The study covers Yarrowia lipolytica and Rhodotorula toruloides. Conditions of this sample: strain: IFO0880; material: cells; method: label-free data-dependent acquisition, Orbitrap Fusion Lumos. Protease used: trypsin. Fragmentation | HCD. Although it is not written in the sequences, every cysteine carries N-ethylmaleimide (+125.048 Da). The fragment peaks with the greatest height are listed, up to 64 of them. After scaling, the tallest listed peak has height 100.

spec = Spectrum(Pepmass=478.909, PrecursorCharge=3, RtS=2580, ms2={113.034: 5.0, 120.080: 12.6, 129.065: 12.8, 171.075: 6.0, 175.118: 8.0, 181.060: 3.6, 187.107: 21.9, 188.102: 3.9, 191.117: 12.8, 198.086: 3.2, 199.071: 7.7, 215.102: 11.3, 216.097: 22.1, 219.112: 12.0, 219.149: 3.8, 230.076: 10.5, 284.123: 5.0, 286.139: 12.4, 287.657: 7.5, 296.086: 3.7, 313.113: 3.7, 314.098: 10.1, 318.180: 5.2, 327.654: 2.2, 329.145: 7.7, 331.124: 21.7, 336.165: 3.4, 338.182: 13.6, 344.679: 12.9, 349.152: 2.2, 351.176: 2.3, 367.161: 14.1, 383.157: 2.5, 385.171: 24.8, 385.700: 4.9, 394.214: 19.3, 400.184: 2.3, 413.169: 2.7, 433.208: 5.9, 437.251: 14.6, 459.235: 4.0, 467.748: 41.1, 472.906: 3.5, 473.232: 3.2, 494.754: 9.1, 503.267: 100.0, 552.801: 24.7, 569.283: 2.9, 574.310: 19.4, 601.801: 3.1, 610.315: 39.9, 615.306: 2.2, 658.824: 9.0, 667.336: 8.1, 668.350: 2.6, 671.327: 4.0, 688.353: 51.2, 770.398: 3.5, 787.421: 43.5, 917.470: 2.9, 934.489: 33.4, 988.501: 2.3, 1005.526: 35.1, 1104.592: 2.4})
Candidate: TNDVAFVNHVYR (almost certain, 99%)
Molecular formula: C64H95N19O19
Calculated monoisotopic mass: 1433.7052 Da
Bonds covered: 11 of 11
Residues the ladder does not order: none
Matched peaks: Imm-F at 120.080, y1 at 175.118, int. DV-28 at 187.107, a2 at 188.102, int. AF-28 at 191.117, b2-18 at 198.086, b2-17 at 199.071, int. DV at 215.102, b2 at 216.097, int. AF at 219.112, int. ND at 230.076, int. DVA at 286.139, y4^2 at 287.657, b3-18 at 313.113, b3-17 at 314.098, int. VAF at 318.180, int. NDV at 329.145, b3 at 331.124, y5-17^2 at 336.165, y2 at 338.182, y5^2 at 344.679, int. VNH at 351.176, y6-17^2 at 385.700, y6^2 at 394.214, int. NDVA at 400.184, b4-17 at 413.169, int. DVAF at 433.208, y3 at 437.251, y7-17^2 at 459.235, y7^2 at 467.748, p-18^3 at 472.906, p-17^3 at 473.232, y8-17^2 at 494.754, y8^2 at 503.267, y9^2 at 552.801, y4 at 574.310, y10-17^2 at 601.801, y10^2 at 610.315, y11-17^2 at 658.824, y11^2 at 667.336, y5-17 at 671.327, y5 at 688.353, y6-17 at 770.398, y6 at 787.421, y7-17 at 917.470, y7 at 934.489, y8-17 at 988.501, y8 at 1005.526, y9 at 1104.592